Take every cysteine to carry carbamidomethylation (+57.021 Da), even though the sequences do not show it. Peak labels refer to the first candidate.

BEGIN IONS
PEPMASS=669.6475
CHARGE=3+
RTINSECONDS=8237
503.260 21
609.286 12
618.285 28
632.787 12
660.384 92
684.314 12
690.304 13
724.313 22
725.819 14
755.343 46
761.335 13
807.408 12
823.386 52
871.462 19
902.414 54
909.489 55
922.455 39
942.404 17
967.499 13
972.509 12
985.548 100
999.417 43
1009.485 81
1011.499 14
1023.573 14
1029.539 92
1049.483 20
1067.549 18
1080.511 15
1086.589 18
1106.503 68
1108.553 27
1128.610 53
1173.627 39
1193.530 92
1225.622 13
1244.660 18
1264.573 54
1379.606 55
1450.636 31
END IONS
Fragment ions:
503.26  y5
618.29  y6
755.34  y7
902.41  y8
1049.48  y9
1106.50  y10
1193.53  y11
1264.57  y12
632.79  y12²⁺
1379.61  y13
690.30  y13²⁺
1450.64  y14
725.82  y14²⁺
761.34  y15²⁺
Peptide candidates:
* VVTDAAADASGFFHDAAEGR, 0.99
Modifications: none
Elemental formula: C86H127N25O31
Theoretical neutral mass: 2005.9130 Da
Bonds covered: 11 of 19
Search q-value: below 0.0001
From protein: Putative M phase phosphoprotein MPP10 (TGRH88_050890, A0A7J6JWU6)
Location: 211-230
Observed mass: 2005.921 Da

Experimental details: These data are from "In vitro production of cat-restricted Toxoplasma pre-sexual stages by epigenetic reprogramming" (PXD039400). The study's record names Homo sapiens and Toxoplasma gondii RH. For digestion, trypsin was used. MS used: Q Exactive HF.